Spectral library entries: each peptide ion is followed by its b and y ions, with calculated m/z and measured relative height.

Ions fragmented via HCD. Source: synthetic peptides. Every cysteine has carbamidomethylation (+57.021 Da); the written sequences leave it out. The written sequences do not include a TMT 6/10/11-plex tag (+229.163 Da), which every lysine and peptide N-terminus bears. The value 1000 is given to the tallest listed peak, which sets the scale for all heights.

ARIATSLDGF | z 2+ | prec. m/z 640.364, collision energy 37
166.09: 170 <y1>
223.11: 50 <y2>
301.21: 10 <b1>
338.13: 60 <y3>
371.74: 10 <b5++>
415.26: 140 <b6++>
451.22: 20 <y4>
457.31: 30 <b2>
471.80: 90 <b7++>
529.31: 1000 <b8++>
557.82: 100 <b9++>
742.48: 20 <b5>
829.51: 110 <b6>
942.59: 70 <b7>
1057.62: 30 <b8>
1114.64: 30 <b9>

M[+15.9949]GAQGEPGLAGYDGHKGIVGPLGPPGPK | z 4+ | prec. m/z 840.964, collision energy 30
314.21: 104 <y4++>
362.73: 1000 <y5++>
376.28: 21 <y1>
391.24: 125 <y6++>
473.33: 125 <y2>
496.31: 146 <y8++>
505.26: 21 <b3>
524.82: 146 <y9++>
530.35: 146 <y3>
623.72: 42 <y15+++>
627.40: 521 <y4>
633.32: 42 <b4>
682.02: 104 <b16+++>
690.34: 21 <b5>
701.02: 83 <b17+++>
724.46: 521 <y5>
735.42: 42 <y18+++>
738.72: 229 <b18+++>
759.10: 42 <y19+++>
771.74: 354 <b19+++>
781.48: 354 <y6>
790.75: 417 <b20+++>
819.39: 354 <b6>
823.10: 21 <b21+++>
838.04: 62 <y13++>
843.89: 42 <b15++>
848.16: 229 <y22+++>
860.79: 417 <b22+++>
879.80: 646 <b23+++>
894.56: 42 <y7>
912.15: 83 <b24+++>
935.08: 62 <y15++>
963.51: 42 <b26+++>
973.46: 83 <b8>
991.61: 104 <y8>
992.59: 125 <y16++>
1022.52: 42 <b16++>
1048.64: 208 <y9>
1074.12: 42 <y17++>
1086.55: 42 <b9>
1102.63: 167 <y18++>
1107.57: 62 <b18++>
1138.15: 125 <y19++>
1147.70: 83 <y10>
1157.11: 146 <b19++>
1157.58: 188 <b10>
1185.62: 167 <b20++>
1223.20: 21 <y21++>
1271.73: 62 <y22++>
1290.69: 104 <b22++>
1317.81: 42 <y12>
1319.20: 396 <b23++>
1492.69: 42 <b13>

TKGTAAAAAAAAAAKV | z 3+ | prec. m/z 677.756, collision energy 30
344.74: 10 <b2++>
423.78: 20 <b4++>
459.29: 70 <b5++>
475.34: 190 <y2>
494.81: 180 <b6++>
530.33: 350 <b7++>
546.38: 340 <y3>
565.85: 600 <b8++>
601.37: 900 <b9++>
617.42: 410 <y4>
636.89: 1000 <b10++>
672.40: 900 <y14++>
688.46: 380 <y5>
707.92: 460 <b12++>
743.44: 210 <b13++>
759.49: 240 <y6>
778.96: 70 <b14++>
830.53: 150 <y7>
901.57: 90 <y8>
972.60: 40 <y9>
988.62: 10 <b6>
1043.64: 20 <y10>
1059.66: 20 <b7>
1130.69: 10 <b8>
1201.73: 10 <b9>
1272.77: 10 <b10>

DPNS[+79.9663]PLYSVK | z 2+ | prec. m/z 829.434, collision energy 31
345.20: 1000 <b1>
376.28: 500 <y1>
442.25: 40 <b2>
468.29: 10 <y6++>
475.34: 150 <y2>
556.29: 160 <b3>
562.38: 330 <y3>
657.34: 20 <y9++>
725.44: 240 <y4>
838.52: 50 <y5>
933.43: 10 <b6>
935.58: 440 <y6>
1313.67: 30 <y9>

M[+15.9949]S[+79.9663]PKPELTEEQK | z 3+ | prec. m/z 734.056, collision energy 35
376.28: 450 <y1>
377.21: 120 <b1>
499.76: 160 <b4++>
504.33: 290 <y2>
544.20: 50 <b2>
601.83: 30 <y8++>
633.38: 270 <y3>
762.42: 210 <y4>
780.46: 40 <y9++>
828.98: 1000 <y10++>
863.47: 410 <y5>
976.55: 160 <y6>
1105.59: 30 <y7>
1202.65: 480 <y8>

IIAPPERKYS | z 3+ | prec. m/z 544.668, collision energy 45
269.11: 30 <y2>
343.25: 860 <b1>
391.74: 110 <y4++>
456.34: 790 <b2>
503.82: 40 <b7++>
504.79: 30 <y6++>
527.38: 1000 <b3>
553.31: 220 <y7++>
588.83: 100 <y8++>
624.43: 10 <b4>
626.37: 130 <y3>
645.37: 90 <y9++>
782.47: 30 <y4>
850.52: 20 <b6>
1006.62: 10 <b7>
1008.57: 40 <y6>
1105.62: 110 <y7>
1176.66: 60 <y8>
1289.74: 30 <y9>

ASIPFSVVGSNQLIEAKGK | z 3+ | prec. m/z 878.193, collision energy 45
301.21: 380 <b1>
376.28: 200 <y1>
388.24: 1000 <b2>
431.30: 50 <y4++>
433.30: 210 <y2>
495.82: 20 <y5++>
501.32: 760 <b3>
552.36: 30 <y6++>
598.38: 30 <b4>
608.91: 10 <y7++>
745.44: 160 <b5>
790.56: 90 <y3>
832.48: 310 <b6>
861.59: 120 <y4>
931.55: 130 <b7>
990.63: 120 <y5>
1030.61: 60 <b8>
1087.63: 20 <b9>
1103.72: 90 <y6>
1216.80: 50 <y7>
1288.71: 20 <b11>

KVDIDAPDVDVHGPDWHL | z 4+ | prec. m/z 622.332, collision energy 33
132.10: 20 <y1>
269.16: 250 <y2>
294.22: 20 <b1++>
343.75: 30 <b2++>
401.27: 320 <b3++>
431.20: 260 <y7++>
455.24: 190 <y3>
457.81: 40 <b4++>
480.74: 160 <y8++>
515.32: 500 <b5++>
550.84: 350 <b6++>
587.79: 50 <y10++>
588.33: 120 <b12+++>
599.37: 20 <b7++>
607.34: 110 <b13+++>
639.69: 10 <b14+++>
656.88: 540 <b8++>
667.32: 80 <y5>
678.03: 350 <b15+++>
693.83: 10 <y12++>
706.41: 70 <b9++>
724.34: 270 <y6>
740.06: 60 <b16+++>
763.93: 1000 <b10++>
785.74: 10 <b17+++>
801.52: 10 <b3>
813.46: 190 <b11++>
843.40: 10 <y15++>
861.40: 90 <y7>
881.99: 10 <b12++>
1029.63: 30 <b5>
1100.67: 40 <b6>

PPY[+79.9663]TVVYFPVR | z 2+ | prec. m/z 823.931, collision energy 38
175.12: 1000 <y1>
274.19: 40 <y2>
327.22: 90 <b1>
371.24: 740 <y3>
424.28: 20 <b2>
518.31: 440 <y4>
660.82: 80 <y10++>
667.31: 60 <b3>
681.37: 400 <y5>
768.35: 190 <b4>
780.44: 220 <y6>
867.42: 440 <b5>
879.51: 120 <y7>
966.49: 550 <b6>
980.56: 110 <y8>
1129.55: 400 <b7>
1223.59: 60 <y9>
1276.62: 240 <b8>
1320.64: 530 <y10>
1373.67: 40 <b9>
1472.74: 250 <b10>